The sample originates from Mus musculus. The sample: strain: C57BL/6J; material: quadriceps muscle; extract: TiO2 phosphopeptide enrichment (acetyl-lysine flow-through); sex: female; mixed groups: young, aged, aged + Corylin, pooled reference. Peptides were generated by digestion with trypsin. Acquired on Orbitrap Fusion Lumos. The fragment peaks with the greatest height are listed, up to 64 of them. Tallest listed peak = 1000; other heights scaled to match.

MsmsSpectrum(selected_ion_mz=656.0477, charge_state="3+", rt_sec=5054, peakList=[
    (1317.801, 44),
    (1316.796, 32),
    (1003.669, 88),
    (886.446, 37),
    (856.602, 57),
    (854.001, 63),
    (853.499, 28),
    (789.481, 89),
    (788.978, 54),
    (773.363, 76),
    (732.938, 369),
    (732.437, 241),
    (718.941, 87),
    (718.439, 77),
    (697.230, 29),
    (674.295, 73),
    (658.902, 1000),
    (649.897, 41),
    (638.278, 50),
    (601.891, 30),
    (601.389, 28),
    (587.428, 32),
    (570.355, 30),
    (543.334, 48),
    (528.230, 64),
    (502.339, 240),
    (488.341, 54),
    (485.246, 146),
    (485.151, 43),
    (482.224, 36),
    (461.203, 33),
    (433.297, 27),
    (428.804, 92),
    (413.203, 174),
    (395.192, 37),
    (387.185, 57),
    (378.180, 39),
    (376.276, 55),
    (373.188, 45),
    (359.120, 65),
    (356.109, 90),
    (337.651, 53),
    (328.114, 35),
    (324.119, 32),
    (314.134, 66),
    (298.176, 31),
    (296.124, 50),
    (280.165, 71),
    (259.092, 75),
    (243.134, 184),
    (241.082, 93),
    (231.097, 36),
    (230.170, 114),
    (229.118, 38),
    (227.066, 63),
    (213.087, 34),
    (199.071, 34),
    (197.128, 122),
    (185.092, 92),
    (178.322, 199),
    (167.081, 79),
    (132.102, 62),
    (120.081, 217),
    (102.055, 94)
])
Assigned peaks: 132.102 (y1 +I), 587.428 (b1 +[TMT6plex]-K[TMT6plex]), 856.602 (b4 +VGL), 428.804 (b4++), 1003.669 (b5 +F), 502.339 (b5++), 601.389 (b7++ +PT), 1316.796 (b8 +D), 658.902 (b8++), 732.437 (b9++ +F), 788.978 (b10++ +L), 853.499 (b11++ +E), 243.134 (y2-H2O), 649.897 (b8-H2O++), 231.097 (internal EE-CO), 241.082 (internal EE-H2O), 259.092 (internal EE), 296.124 (internal PTD-H2O), 314.134 (internal PTD), 461.203 (internal FPTD), 102.055 (imm. E), 120.081 (imm. F), 230.170 (cleaved tag), 601.891 (b7++ M+1), 732.938 (b9++ M+1), 789.481 (b10++ M+1), 1317.801 (b8 M+1)
Top hit: [TMT6plex]-K[TMT6plex]VGLFPTDFLEEI (prob. 99%)
PTMs: a TMT 6/10/11-plex tag on the N-terminus and a TMT 6/10/11-plex tag on K1; Calculated mass: 1965.1229 Da; Error: -0.8 ppm; Matched intensity: 59%; Taxon: Mus musculus; Precursor neutral mass: 1965.121 Da; Stretches of unproven order: V2-L4, P6-T7